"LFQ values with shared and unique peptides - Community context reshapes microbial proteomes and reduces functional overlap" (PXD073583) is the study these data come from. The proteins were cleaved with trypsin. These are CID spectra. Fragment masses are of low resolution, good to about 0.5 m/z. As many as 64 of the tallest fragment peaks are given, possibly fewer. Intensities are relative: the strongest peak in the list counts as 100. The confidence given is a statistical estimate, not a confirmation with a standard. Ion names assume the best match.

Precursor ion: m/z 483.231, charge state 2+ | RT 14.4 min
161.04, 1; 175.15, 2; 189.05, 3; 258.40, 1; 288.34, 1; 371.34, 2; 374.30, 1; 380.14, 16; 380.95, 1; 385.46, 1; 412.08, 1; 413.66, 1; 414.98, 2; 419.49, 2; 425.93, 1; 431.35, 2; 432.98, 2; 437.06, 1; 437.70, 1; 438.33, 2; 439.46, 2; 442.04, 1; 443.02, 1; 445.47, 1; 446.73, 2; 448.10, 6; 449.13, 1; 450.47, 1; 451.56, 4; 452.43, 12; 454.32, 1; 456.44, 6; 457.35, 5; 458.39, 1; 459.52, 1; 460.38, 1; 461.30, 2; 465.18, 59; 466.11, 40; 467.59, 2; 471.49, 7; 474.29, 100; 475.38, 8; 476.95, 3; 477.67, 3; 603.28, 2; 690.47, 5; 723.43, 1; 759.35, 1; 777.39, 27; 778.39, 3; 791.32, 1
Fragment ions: y1 at 175.15; y5 at 603.28; y6 at 690.47; y7 at 777.39; b2 at 189.05; y7-H2O(2+) at 380.14; p-H2O(2+) at 474.29; y7 M+1 at 778.39
ID: TSSSDEALR [0.98]
Explained intensity: 44%
Backbone bonds with an ion: 4 of 8
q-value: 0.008
Species: Butyrivibrio fibrisolvens
Precursor neutral mass: 964.447 Da
Order not shown by the fragments: T1-S2, D5-L8